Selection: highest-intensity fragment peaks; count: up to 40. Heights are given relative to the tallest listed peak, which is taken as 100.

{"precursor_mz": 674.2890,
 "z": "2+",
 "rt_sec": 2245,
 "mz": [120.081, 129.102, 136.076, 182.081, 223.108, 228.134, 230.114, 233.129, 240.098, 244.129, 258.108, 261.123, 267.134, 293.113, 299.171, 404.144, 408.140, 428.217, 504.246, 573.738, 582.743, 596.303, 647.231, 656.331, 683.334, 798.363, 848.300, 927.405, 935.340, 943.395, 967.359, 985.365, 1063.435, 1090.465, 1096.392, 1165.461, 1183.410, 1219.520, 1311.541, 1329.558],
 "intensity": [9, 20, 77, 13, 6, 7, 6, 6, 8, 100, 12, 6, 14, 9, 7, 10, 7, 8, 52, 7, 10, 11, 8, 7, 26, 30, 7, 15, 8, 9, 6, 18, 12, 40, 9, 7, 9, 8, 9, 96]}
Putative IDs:
- QEYEDSGGSKTF 0.99
Mods: none
Monoisotopic mass: 1346.5626 Da
Precursor error: +0.6 ppm
Share of listed intensity explained: 46%
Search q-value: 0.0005
Observed mass: 1346.563 Da
Fragment annotation:
| m/z | ion |
|---|---|
| 120.081 | imm F |
| 136.076 | imm Y |
| 230.114 | a2 |
| 240.098 | b2-H2O |
| 258.108 | b2 |
| 267.134 | y2 |
| 293.113 | EY internal |
| 404.144 | b3-NH3 |
| 408.140 | YED internal |
| 582.743 | b11-H2O²⁺ |
| 596.303 | y6 |
| 647.231 | b5-H2O |
| 683.334 | y7 |
| 798.363 | y8 |
| 848.300 | b8-H2O |
| 927.405 | y9 |
| 935.340 | b9-H2O |
| 1063.435 | b10-H2O |
| 1090.465 | y10 |
| 1165.461 | b11-NH3 |
| 1219.520 | y11 |

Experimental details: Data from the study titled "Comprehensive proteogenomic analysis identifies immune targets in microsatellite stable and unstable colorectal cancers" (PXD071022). The biological source of the sample is Homo sapiens. Prep note: protease digestion skipped. Instrument = Orbitrap Ascend.